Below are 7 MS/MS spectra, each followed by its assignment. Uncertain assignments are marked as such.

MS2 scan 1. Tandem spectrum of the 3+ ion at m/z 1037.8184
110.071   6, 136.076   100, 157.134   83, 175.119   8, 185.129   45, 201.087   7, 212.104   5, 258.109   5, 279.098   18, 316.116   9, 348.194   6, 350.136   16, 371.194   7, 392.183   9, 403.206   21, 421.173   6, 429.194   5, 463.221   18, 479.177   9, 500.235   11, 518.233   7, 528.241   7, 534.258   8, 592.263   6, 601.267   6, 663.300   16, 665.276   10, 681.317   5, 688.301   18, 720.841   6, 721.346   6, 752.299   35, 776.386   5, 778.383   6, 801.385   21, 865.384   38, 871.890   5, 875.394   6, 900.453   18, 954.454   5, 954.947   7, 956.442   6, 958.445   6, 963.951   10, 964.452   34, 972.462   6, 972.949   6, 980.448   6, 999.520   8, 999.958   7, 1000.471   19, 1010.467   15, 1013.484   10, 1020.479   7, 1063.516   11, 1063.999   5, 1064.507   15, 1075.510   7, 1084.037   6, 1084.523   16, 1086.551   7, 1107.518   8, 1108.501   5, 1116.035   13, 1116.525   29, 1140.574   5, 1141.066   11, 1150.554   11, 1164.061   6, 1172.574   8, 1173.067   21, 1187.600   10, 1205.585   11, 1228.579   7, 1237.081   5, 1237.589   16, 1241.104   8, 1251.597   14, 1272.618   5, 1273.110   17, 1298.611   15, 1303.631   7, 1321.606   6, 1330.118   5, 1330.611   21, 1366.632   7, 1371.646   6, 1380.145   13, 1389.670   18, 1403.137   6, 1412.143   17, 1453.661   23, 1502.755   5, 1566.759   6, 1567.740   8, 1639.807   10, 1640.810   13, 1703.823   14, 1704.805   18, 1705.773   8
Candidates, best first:
#1 [Carbamyl]-VLYDAELSQMQTHVSDTSVVLSM[Oxidation]DNNR, probability 0.85
Precursor error: +1.6 ppm
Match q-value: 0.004
Peak annotations: H immonium 110.071; Y immonium 136.076; y1 175.119; int. DAE 316.116; int. YDA 350.136; int. LYD 392.183; y3 403.206; int. LYDA 463.221; int. YDAE 479.177; y4 518.233; b4 534.258; y5-CH4SO 601.267; y6-CH4SO 688.301; y6 752.299; y7-CH4SO 801.385; y7 865.384; y8-CH4SO 900.453; y8 964.452; y9-CH4SO 999.520; y9 1063.516; y10-CH4SO 1086.551; y10 1150.554; y11-CH4SO 1187.600; y11 1251.597; b11 1321.606; y12 1366.632; y13-CH4SO 1389.670; b25-H2O 2+ 1403.137; b25 2+ 1412.143; y13 1453.661

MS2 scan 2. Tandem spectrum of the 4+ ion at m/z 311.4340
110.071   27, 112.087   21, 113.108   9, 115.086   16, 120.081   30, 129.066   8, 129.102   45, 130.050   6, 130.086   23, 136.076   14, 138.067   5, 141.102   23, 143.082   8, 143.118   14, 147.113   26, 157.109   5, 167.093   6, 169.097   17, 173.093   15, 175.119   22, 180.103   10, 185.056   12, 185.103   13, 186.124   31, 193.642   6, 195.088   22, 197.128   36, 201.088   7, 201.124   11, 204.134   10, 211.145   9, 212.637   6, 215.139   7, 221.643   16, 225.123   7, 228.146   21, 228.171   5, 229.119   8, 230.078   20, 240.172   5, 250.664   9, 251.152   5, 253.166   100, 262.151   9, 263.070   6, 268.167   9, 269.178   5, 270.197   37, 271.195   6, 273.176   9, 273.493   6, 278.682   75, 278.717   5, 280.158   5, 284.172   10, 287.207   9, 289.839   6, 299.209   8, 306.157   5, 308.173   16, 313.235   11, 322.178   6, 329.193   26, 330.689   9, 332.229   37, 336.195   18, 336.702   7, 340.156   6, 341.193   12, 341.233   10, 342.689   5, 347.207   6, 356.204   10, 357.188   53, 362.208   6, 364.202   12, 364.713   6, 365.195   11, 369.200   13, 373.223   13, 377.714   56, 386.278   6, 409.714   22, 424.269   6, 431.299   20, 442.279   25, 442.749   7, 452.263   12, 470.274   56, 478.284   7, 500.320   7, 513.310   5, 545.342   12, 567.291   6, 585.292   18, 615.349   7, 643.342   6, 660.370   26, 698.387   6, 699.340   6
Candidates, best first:
#1 LRAEIDNVK[Carbamidomethyl]K, probability 0.75
Peak annotations: R-NH3 immonium 112.087; y1-H2O 129.102; y1-NH3 130.086; y1 147.113; b2-NH3 253.166; b2 270.197; y4 2+ 273.176; a3 313.235; y5-NH3 2+ 322.178; y5 2+ 330.689; y2 332.229; b3 341.233; int. RAE 357.188; y3 431.299; a4 442.279; y7-H2O 2+ 442.749; b4-H2O 452.263; b4 470.274; y4 545.342; y5-NH3 643.342; y5 660.370; b6 698.387

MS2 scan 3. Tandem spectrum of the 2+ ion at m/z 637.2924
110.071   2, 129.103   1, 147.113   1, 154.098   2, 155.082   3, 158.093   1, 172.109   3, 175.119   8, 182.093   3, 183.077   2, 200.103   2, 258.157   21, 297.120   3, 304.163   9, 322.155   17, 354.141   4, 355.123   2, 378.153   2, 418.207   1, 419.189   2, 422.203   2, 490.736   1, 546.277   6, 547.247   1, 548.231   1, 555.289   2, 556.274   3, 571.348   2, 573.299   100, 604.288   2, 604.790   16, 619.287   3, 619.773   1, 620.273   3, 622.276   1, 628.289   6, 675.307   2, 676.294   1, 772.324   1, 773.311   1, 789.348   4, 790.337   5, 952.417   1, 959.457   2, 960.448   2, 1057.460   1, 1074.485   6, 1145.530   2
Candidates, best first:
#1 QAN[Deamidated]GLNQENER, probability 0.65
#2 QANGLNQEN[Deamidated]ER, probability 0.25
These differ only in where the modification sits.
Peak annotations under the best match: y1-NH3 158.093; a2 172.109; y1 175.119; b2-H2O 182.093; b2-NH3 183.077; b2 200.103; b3-H2O 297.120; y2 304.163; b4-H2O 354.141; b4-NH3 355.123; y3 418.207; y4 547.247; parent-H2O 2+ 628.289; y5 675.307; y6-NH3 772.324; y6 789.348; b9-H2O 952.417; y8 959.457; y9-NH3 1057.460; y9 1074.485; y10 1145.530

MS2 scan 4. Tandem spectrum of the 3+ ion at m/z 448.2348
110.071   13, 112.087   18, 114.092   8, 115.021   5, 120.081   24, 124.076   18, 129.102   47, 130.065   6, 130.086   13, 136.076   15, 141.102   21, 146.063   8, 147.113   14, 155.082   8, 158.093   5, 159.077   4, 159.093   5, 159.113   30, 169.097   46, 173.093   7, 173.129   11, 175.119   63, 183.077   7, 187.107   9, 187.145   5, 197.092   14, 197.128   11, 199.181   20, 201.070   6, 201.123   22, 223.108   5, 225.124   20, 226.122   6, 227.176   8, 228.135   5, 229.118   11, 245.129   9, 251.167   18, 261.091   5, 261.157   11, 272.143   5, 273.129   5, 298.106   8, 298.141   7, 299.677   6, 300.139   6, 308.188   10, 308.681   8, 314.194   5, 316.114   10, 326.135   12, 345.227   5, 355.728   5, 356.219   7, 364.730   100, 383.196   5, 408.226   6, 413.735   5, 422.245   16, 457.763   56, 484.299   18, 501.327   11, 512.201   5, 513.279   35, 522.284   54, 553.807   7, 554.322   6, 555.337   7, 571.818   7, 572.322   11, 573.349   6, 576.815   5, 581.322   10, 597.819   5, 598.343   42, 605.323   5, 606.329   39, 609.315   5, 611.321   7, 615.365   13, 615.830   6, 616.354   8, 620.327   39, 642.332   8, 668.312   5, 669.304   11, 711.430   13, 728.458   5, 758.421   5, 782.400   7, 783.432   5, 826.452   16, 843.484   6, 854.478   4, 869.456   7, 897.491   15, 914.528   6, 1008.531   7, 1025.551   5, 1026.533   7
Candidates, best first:
#1 MS[Dehydrated]VEADINGLRR, probability 0.85
Precursor error: +0.2 ppm
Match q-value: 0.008
Peak annotations: R-NH3 immonium 112.087; int. S[Dehydrated]V-CO 141.102; y1-NH3 158.093; int. S[Dehydrated]V 169.097; y1 175.119; b2 201.070; int. VE-CO 201.123; int. IN 228.135; int. VE 229.118; y4 2+ 251.167; a3 272.143; int. EAD-H2O 298.106; int. S[Dehydrated]VE 298.141; y5-NH3 2+ 299.677; b3 300.139; y5 2+ 308.188; y2-NH3 314.194; int. EAD 316.114; y6-NH3 2+ 356.219; y6 2+ 364.730; y7-NH3 2+ 413.735; y7 2+ 422.245; y8 2+ 457.763; y4-NH3 484.299; y4 501.327; y9-H2O 2+ 513.279; y9 2+ 522.284; y10 2+ 571.818; y11-NH3 2+ 597.819; y5-NH3 598.343; y11 2+ 606.329; y5 615.365; y6-NH3 711.430; y6 728.458; y7-NH3 826.452; y7 843.484; y8-NH3 897.491; y8 914.528; y9-H2O 1025.551; y9-NH3 1026.533

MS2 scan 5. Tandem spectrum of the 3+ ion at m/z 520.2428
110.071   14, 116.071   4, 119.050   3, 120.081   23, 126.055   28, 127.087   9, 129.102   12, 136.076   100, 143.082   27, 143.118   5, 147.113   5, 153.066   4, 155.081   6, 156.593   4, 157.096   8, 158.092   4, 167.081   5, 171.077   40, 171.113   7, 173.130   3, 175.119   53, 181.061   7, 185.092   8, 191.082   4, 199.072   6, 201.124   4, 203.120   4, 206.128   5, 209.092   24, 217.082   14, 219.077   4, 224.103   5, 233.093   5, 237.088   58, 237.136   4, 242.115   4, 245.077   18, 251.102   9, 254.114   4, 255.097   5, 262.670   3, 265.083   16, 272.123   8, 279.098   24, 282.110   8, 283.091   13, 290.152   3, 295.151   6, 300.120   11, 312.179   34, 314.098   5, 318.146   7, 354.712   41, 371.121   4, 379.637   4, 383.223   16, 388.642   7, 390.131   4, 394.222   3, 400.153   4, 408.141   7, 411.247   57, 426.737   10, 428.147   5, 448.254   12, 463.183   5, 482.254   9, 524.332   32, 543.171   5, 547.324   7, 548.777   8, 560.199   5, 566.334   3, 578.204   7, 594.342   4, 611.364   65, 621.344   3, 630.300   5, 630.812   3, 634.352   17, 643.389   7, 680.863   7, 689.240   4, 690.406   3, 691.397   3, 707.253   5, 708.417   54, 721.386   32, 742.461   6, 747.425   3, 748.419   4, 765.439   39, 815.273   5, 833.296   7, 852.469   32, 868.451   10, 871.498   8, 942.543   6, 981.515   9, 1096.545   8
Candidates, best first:
#1 [Acetyl]-QEYDESGPSIVHR, probability 0.90
Precursor error: +0.4 ppm
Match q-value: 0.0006
Peak annotations: H immonium 110.071; int. GP-CO 127.087; Y immonium 136.076; a1 143.082; int. GP 155.081; y2 2+ 156.593; int. PS-CO 157.096; y1-NH3 158.092; int. PS-H2O 167.081; b1 171.077; int. SI-CO 173.130; y1 175.119; int. PS 185.092; int. ES-H2O 199.072; int. SI 201.124; y3 2+ 206.128; int. ES 217.082; int. SGP-H2O 224.103; int. VH 237.136; int. SGP 242.115; int. DE 245.077; int. YD-CO 251.102; y4 2+ 262.670; a2 272.123; int. YD 279.098; b2-H2O 282.110; b2-NH3 283.091; y2-NH3 295.151; b2 300.120; y2 312.179; y6 2+ 354.712; y7 2+ 383.223; int. EYD-H2O 390.131; y3-NH3 394.222; int. EYD 408.141; y3 411.247; y8 2+ 426.737; b3 463.183; y9-H2O 2+ 482.254; y4 524.332; y10 2+ 548.777; b4-H2O 560.199; y5-NH3 594.342; y5 611.364; y11 2+ 630.300; b5-H2O 689.240; y6-H2O 690.406; b5 707.253; y6 708.417; y7-H2O 747.425; y7-NH3 748.419; y7 765.439; b7-H2O 833.296; y8 852.469; y9 981.515; y10 1096.545

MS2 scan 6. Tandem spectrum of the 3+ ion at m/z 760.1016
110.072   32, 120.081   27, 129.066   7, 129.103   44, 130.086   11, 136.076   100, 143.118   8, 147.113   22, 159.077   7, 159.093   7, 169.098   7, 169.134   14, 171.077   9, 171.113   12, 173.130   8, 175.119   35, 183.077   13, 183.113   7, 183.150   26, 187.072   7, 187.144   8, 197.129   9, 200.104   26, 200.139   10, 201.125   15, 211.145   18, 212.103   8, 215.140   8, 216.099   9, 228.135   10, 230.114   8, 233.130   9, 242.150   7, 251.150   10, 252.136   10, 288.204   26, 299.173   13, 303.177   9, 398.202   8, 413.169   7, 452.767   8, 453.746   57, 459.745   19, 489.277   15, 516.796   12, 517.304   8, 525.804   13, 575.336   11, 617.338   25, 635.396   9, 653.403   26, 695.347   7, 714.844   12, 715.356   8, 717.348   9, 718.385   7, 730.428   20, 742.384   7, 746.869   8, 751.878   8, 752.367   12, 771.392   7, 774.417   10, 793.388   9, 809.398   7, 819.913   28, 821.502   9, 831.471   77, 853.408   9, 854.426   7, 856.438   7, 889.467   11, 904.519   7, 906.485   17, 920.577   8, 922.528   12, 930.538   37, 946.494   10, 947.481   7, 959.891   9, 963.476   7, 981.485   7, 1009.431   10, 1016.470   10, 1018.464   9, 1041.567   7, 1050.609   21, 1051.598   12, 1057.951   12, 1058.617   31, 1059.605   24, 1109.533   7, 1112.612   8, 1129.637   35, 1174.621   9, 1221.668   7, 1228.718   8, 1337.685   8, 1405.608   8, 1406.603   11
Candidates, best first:
#1 [Acetyl]-LKAGVAAPATQVAQVTLQSVQR, probability 0.60
Peak annotations: y1 175.119; int. AGV 228.135; int. VAA 242.150; int. QVA 299.173; y2 303.177; int. PATQ 398.202; b10-H2O 2+ 452.767; y4 489.277; b11-H2O 2+ 516.796; b11 2+ 525.804; b12 2+ 575.336; y5 617.338; b7-H2O 635.396; b7 653.403; y6 730.428; b9 821.502; y7 831.471; b10-H2O 904.519; b10 922.528; y8 930.538; y9-NH3 1041.567; b11 1050.609; y10-NH3 1112.612; y10 1129.637; y11 1228.718

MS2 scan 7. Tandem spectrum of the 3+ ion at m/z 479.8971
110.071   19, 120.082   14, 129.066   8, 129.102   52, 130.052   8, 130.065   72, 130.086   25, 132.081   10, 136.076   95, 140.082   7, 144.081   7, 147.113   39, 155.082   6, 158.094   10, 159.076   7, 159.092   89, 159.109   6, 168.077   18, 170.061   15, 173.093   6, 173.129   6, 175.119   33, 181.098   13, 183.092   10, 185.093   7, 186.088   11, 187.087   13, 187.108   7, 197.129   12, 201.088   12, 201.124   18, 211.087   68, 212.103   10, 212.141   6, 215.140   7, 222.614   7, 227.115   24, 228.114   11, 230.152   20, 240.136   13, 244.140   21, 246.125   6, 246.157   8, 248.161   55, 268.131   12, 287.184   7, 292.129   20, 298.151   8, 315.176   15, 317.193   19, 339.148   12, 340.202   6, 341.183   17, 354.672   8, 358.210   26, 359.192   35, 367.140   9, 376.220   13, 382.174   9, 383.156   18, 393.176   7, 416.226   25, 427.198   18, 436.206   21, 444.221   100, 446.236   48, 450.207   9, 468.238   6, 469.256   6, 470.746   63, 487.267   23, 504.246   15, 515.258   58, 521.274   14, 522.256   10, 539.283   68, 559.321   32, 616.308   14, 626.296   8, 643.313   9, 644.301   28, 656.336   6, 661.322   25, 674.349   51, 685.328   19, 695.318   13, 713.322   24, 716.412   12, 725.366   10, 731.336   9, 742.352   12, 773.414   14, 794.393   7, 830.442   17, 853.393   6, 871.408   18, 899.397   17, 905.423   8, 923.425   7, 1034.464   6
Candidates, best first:
#1 SRAEAES[Dehydrated]WYQTK, probability 0.85
Precursor error: +0.7 ppm
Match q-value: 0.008
Peak annotations: y1-H2O 129.102; y1-NH3 130.086; Y immonium 136.076; y1 147.113; b3 2+ 158.094; W immonium 159.092; int. AE-CO 173.093; int. AE 201.088; b4 2+ 222.614; b2-NH3 227.115; y2-H2O 230.152; b2 244.140; y2 248.161; a3 287.184; int. YQ 292.129; b3-NH3 298.151; b3 315.176; y5-NH3 2+ 354.672; y3-H2O 358.210; y3-NH3 359.192; y3 376.220; int. YQT 393.176; a4 416.226; b4-NH3 427.198; b4 444.221; b8 2+ 450.207; a5 487.267; b5 515.258; y4-H2O 521.274; y4-NH3 522.256; y4 539.283; a6 616.308; b6-H2O 626.296; b6 644.301; a7 685.328; b7-H2O 695.318; b7 713.322; y5 725.366; a8 871.408; b8 899.397; y7-H2O 905.423; y7 923.425

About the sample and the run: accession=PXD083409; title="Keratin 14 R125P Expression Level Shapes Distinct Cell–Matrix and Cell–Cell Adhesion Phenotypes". Sample source (organism): Homo sapiens. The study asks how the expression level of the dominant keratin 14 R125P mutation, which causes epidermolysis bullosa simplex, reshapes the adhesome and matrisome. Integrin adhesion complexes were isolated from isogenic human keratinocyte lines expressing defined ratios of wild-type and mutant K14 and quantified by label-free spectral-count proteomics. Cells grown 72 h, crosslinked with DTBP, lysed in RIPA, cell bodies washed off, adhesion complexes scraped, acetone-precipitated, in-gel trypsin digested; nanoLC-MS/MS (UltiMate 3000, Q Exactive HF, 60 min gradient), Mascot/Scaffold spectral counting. Digestion: trypsin. Mass spectrometer used: Q Exactive HF.